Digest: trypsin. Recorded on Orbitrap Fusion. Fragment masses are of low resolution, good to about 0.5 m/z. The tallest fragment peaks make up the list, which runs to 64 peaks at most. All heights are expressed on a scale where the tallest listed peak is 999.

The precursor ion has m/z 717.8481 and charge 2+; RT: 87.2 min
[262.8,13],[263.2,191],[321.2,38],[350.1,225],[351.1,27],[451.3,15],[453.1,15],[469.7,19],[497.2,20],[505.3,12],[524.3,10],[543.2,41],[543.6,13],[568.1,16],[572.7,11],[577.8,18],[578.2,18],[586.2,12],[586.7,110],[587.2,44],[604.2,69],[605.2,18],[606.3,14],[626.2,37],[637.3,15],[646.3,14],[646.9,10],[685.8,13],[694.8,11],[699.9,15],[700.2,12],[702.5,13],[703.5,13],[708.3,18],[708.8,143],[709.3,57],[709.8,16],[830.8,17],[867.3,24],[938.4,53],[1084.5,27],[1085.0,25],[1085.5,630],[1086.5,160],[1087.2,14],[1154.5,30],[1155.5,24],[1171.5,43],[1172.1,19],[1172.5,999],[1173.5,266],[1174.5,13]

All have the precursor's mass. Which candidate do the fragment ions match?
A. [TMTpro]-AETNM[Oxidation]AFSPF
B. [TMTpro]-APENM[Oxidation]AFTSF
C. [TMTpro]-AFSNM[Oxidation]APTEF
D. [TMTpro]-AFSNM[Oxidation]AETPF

A = [TMTpro]-AETNM[Oxidation]AFSPF. Ion types: b and y; matched: 10 for A, 1 for B, 0 for C and 2 for D.

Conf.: secure
Ions assigned: {"1172.5": "b8", "1085.5": "b7", "1173.5": "b8 isotope", "350.1": "y3", "263.2": "y2", "1086.5": "b7 isotope", "708.8": "prec-H2O²⁺", "938.4": "b6", "1154.5": "b8-H2O", "351.1": "y3 isotope", "867.3": "b5", "497.2": "y4"}